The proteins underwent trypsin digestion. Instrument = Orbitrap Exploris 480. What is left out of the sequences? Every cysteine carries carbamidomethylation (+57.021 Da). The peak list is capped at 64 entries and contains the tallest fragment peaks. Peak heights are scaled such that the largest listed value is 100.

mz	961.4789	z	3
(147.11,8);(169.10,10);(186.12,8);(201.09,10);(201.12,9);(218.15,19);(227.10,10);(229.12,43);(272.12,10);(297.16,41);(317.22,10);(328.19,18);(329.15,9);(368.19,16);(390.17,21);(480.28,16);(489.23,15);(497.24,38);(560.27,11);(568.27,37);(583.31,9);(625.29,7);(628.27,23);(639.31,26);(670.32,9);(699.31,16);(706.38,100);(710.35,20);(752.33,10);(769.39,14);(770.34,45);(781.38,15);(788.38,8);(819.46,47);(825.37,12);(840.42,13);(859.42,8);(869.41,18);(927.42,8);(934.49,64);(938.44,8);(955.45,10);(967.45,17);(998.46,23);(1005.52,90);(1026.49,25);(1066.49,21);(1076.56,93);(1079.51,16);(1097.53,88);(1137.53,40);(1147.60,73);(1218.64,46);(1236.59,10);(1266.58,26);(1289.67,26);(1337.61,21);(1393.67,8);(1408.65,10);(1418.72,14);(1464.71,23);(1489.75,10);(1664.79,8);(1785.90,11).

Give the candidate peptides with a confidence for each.
VEVPASWADAAPAQAEAAAAADLPEYVAK - firm

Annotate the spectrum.
706.38 y6; 1076.56 y10; 1005.52 y9; 1097.53 b11; 1147.60 y11; 934.49 y8; 819.46 y7; 1218.64 y12; 229.12 b2; 297.16 int PAQ; 497.24 int PAQAE; 568.27 int PAQAEA; 1289.67 y13; 1026.49 b10; 1464.71 b15; 628.27 int PASWAD; 390.17 int PEY; 218.15 y2; 328.19 b3; 480.28 y4; 368.19 int APAQ; 1079.51 b11-H2O; 489.23 int PEYV; 769.39 b7; 1418.72 y14; 840.42 b8; 560.27 int PEYVA; 1785.90 y18; 201.09 int AE; 227.10 int PE; 1489.75 y15; 955.45 b9; 317.22 y3; 169.10 int PA; 272.12 int AEA; 201.12 a2; 583.31 b6; 329.15 int QAE; 1393.67 b14; 147.11 y1; 1664.79 b17

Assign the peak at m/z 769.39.
m/z 769.39 is b7: the first 7 residues (VEVPASW), charge 1+.

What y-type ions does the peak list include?
y1, y2, y3, y4, y6, y7, y8, y9, y10, y11, y12, y13, y14, y15 and y18.

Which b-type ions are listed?
b2, b3, b6, b7, b8, b9, b10, b11, b14, b15 and b17.